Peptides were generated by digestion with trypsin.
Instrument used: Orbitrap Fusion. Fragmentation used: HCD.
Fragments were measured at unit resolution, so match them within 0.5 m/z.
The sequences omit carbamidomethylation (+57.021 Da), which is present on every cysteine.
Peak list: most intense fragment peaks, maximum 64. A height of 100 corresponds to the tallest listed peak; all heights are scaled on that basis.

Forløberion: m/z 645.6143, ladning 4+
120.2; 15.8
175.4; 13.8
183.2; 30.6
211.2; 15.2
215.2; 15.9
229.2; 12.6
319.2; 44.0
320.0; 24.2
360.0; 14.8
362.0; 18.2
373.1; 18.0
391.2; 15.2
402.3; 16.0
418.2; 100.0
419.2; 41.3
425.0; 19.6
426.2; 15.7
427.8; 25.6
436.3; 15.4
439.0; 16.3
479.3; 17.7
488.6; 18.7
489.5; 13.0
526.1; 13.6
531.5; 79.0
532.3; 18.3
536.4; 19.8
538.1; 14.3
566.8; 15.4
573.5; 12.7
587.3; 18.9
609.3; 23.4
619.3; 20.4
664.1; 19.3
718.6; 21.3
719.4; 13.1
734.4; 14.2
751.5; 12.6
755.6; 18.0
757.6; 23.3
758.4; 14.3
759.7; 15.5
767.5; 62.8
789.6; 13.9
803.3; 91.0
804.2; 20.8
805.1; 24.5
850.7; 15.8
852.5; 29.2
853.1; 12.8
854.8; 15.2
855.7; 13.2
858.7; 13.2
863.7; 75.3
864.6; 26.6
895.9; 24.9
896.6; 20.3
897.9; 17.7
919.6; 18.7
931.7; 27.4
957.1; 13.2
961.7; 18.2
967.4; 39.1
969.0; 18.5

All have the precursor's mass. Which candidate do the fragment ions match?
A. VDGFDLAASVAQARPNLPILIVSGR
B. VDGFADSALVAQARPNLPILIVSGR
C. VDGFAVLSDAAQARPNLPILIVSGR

The answer is A, VDGFDLAASVAQARPNLPILIVSGR.

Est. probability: 0.98
Explained peaks: 120.2 is immonium F, 215.2 is b2, 319.2 is y3, 418.2 is y4, 531.5 is y5, 532.3 is y5+i, 757.6 is y7, 758.4 is y7+i, 767.5 is y14²⁺, 803.3 is y15²⁺, 852.5 is y16²⁺, 863.7 is b17²⁺, 931.7 is y18²⁺, 967.4 is y19²⁺